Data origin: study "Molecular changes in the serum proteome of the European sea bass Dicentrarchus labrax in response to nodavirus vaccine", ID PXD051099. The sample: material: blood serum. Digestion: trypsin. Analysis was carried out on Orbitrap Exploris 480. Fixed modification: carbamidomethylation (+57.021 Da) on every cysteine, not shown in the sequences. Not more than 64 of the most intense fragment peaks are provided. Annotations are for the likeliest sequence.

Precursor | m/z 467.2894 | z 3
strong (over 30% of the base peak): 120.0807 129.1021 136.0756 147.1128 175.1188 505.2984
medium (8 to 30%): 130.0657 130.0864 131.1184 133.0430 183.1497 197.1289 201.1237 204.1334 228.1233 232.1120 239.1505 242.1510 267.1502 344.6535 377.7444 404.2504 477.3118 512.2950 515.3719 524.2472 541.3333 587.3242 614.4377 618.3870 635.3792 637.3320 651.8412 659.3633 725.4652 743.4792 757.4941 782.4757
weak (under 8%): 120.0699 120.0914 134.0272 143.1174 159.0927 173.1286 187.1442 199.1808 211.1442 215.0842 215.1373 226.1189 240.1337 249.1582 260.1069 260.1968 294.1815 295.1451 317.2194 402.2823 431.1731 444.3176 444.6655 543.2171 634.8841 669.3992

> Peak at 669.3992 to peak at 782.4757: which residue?
Difference 113.0765, in line with leucine or isoleucine (L/I) (residue mass 113.0841).

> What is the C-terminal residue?
K (lysine).

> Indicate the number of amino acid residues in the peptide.
It has 13 residues.

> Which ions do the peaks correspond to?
[(147.1128, "y1"), (204.1334, "y2"), (317.2194, "y3"), (404.2504, "y4"), (505.2984, "y5"), (618.3870, "y6"), (242.1510, "b2"), (669.3992, "b6"), (782.4757, "b7"), (129.1021, "y1-H2O"), (130.0864, "y1-NH3"), (634.8841, "y12-H2O++"), (635.3792, "y12-NH3++")]

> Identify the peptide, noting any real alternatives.
1. LQKIEGLITSLGK (prob. 99%)

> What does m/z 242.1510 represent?
Identity of m/z 242.1510: b2 - the first 2 residues (LQ), charge 1+.

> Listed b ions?
b2, b6 and b7.

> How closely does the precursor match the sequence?
From the calculated m/z, 467.2888, an error of +1.3 ppm follows.